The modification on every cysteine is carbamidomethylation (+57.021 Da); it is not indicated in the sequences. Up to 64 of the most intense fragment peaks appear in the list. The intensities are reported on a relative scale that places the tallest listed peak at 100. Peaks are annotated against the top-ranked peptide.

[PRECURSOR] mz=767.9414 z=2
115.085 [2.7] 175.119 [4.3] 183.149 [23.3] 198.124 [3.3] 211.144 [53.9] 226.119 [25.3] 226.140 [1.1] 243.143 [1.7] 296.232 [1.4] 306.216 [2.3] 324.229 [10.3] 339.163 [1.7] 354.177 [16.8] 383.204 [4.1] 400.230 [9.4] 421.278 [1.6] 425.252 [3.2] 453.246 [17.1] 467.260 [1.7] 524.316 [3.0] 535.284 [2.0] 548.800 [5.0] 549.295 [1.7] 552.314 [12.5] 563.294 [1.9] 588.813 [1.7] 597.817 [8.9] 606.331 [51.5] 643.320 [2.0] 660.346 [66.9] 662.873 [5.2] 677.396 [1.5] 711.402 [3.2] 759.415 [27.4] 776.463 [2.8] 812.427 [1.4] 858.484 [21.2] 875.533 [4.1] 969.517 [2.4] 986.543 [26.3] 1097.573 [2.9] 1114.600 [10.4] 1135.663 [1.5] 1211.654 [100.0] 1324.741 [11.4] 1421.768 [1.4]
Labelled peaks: 175.12 (y1) | 183.15 (a2) | 198.12 (internal PQ-CO) | 211.14 (b2) | 226.12 (internal PQ) | 296.23 (a3) | 306.22 (b3-H2O) | 324.23 (b3) | 354.18 (internal PQQ) | 383.20 (y3-NH3) | 400.23 (y3) | 421.28 (b4) | 453.25 (internal PQQV) | 467.26 (internal IPQQ) | 549.30 (y9-NH3(2+)) | 552.31 (internal PQQVV) | 563.29 (y4) | 597.82 (y10-NH3(2+)) | 606.33 (y10(2+)) | 643.32 (y5-NH3) | 660.35 (y5) | 662.87 (y11(2+)) | 677.40 (b6) | 711.40 (y12(2+)) | 759.42 (y6) | 776.46 (b7) | 858.48 (y7) | 875.53 (b8) | 969.52 (y8-NH3) | 986.54 (y8) | 1097.57 (y9-NH3) | 1114.60 (y9) | 1211.65 (y10) | 1324.74 (y11)
Best candidate: LPIPQQVVPYPQR
Match confidence: almost certain
Competing matches: none found
Modified residues: none | Calculated monoisotopic mass: 1533.8667 Da | Cleavages seen: 11 of 12 | Species: Homo sapiens

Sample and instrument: The specimen is from Homo sapiens. Sample details: material: breast milk. Peptide fragmentation: HCD.